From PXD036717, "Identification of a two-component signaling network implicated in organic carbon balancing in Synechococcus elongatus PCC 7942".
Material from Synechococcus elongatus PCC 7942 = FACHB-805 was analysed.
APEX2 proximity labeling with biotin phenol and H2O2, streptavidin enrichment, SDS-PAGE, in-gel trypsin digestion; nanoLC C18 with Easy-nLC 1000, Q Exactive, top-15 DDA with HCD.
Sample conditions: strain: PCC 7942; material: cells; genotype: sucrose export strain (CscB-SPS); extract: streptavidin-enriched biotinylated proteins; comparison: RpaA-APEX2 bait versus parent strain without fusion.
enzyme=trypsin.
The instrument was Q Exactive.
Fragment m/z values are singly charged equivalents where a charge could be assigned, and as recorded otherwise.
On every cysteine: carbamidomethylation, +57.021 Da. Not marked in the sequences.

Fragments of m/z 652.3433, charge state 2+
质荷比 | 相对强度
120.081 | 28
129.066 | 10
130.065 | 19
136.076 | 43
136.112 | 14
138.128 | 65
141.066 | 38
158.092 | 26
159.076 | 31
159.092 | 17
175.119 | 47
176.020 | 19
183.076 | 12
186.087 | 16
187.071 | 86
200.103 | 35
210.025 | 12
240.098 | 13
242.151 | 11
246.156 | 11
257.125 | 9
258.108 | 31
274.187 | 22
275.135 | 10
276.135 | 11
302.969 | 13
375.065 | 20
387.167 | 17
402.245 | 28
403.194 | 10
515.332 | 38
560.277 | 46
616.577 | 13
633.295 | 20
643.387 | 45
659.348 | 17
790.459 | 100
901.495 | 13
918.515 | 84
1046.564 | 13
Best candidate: GEAQQFQLQVR (prob. 0.99)
Modified residues: none | Chemical formula: C56H90N18O18 | Calculated monoisotopic mass: 1302.6680 Da | Error: +3.1 ppm | Matched intensity: 60% | Backbone bonds with an ion: 9 of 10 | Species: Synechococcus elongatus | Observed mass: 1302.672 Da
Labelled peaks: y1 (175.12); y2 (274.19); y3 (402.25); y4 (515.33); y5 (643.39); y6 (790.46); y7 (918.52); y8 (1046.56); b2 (187.07); b3 (258.11); y1-NH3 (158.09); y7-NH3 (901.50); b3-H2O (240.10); a2 (159.08); internal AQ (200.10); internal QL (242.15); internal QQ (257.13); internal QF (276.14); Imm-F (120.08)